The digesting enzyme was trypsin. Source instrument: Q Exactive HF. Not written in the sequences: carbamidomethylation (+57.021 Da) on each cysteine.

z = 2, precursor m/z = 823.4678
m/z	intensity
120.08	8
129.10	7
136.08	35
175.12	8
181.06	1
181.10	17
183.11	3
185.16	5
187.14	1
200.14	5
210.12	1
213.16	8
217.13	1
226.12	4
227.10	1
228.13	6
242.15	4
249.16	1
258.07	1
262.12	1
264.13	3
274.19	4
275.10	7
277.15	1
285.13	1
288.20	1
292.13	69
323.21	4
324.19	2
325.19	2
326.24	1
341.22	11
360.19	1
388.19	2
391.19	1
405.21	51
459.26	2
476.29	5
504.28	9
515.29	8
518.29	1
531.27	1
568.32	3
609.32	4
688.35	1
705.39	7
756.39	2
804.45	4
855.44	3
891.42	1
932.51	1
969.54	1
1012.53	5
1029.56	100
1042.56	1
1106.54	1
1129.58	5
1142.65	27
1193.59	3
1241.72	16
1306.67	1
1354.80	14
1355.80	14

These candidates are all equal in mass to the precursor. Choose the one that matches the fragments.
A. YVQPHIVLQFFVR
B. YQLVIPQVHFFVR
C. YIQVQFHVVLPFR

Pick B, YQLVIPQVHFFVR. Matched fragment ions of the b and y series: 4 for A, 14 for B and 6 for C.

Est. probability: 0.99
Fragment ions: immonium F (120.08), immonium Y (136.08), y1 (175.12), LV-CO internal (185.16), QV-CO internal (200.14), LV internal (213.16), PQ internal (226.12), QV internal (228.13), QL internal (242.15), a2 (264.13), y2 (274.19), b2-NH3 (275.10), HF internal (285.13), b2 (292.13), PQV internal (325.19), QLV internal (341.22), b3-NH3 (388.19), b3 (405.21), a4 (476.29), b4 (504.28), y8^2 (515.29), VHFF internal (531.27), y4 (568.32), PQVHF internal (609.32), y5 (705.39), PQVHFF internal (756.39), y6 (804.45), y7 (932.51), y8-NH3 (1012.53), y8 (1029.56), y9 (1142.65), y10 (1241.72), y11 (1354.80), y11 isotope (1355.80)